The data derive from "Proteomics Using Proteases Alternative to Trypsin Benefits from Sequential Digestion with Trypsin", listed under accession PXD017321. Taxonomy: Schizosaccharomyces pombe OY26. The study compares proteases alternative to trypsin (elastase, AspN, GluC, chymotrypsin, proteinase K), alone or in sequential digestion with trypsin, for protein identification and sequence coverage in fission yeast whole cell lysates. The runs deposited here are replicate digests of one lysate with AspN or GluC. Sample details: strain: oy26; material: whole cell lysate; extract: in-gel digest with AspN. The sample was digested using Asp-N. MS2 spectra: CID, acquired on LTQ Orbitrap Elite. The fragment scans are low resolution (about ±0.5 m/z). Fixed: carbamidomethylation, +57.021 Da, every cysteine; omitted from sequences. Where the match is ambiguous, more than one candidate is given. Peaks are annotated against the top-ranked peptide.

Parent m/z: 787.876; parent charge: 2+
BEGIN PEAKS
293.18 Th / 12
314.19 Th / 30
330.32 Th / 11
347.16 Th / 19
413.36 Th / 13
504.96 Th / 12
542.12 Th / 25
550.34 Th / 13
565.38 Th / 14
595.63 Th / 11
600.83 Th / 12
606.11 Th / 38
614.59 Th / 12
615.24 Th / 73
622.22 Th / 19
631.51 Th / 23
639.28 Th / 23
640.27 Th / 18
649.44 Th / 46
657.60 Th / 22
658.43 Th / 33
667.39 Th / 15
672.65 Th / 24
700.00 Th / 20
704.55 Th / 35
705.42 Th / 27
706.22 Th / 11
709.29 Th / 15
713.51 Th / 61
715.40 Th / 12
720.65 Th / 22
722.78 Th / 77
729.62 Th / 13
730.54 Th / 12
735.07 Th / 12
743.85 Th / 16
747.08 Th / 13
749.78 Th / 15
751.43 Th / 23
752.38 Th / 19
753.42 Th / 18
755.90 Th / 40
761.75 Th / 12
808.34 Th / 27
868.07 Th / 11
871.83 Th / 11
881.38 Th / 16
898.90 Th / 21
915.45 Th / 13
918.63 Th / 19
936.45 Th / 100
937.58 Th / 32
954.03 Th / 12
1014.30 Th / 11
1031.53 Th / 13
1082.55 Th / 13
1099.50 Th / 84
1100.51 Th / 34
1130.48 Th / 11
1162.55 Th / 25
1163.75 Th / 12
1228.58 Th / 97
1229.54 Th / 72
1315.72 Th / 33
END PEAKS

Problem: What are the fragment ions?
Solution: y3 +SQL at 347.16, y5 +YE at 639.28, y10 at 1162.55, y11++ +V at 631.51, b3 +DVV at 314.19, b4 +V at 413.36, b7 +SHN at 751.43, b8 +G at 808.34, b9 +Q at 936.45, b10 +Y at 1099.50, b11 +E at 1228.58, b12 +S at 1315.72, b12++ at 658.43, b10-NH3 at 1082.55, b9 M+1 at 937.58, b10 M+1 at 1100.51, b11 M+1 at 1229.54

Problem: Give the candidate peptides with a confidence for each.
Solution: DVVVSHNGQYESQL
How sure: confident, 99%
Alternative assignments: n/a

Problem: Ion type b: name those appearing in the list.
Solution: b3, b4, b7, b8, b9, b10, b11 and b12.